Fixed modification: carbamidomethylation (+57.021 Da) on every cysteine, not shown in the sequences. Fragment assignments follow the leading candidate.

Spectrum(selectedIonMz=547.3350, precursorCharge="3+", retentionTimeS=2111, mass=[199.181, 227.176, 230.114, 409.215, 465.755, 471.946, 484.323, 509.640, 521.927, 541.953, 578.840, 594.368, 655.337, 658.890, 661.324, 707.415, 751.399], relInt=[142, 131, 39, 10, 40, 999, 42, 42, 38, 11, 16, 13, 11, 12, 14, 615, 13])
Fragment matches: a2 (199.18); b2 (227.18); y12³⁺ (471.95); y4 (484.32); y13³⁺ (509.64); b10²⁺ (578.84); y10²⁺ (594.37); y11²⁺ (658.89); y12²⁺ (707.42)
Proposed sequence: ILPEEKPVHLPVLR (confidence 90%)
Mods: none; Molecular formula: C77H130N20O19; Mass error: +0.6 ppm; Share of listed intensity explained: 92%; Cleavages seen: 5 of 13; Measured neutral mass: 1638.983 Da; Order not shown by the fragments: E5-L10, P11-R14

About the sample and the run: Recorded for this sample: run type: standard. Dissociation method: HCD. Source: synthetic peptides.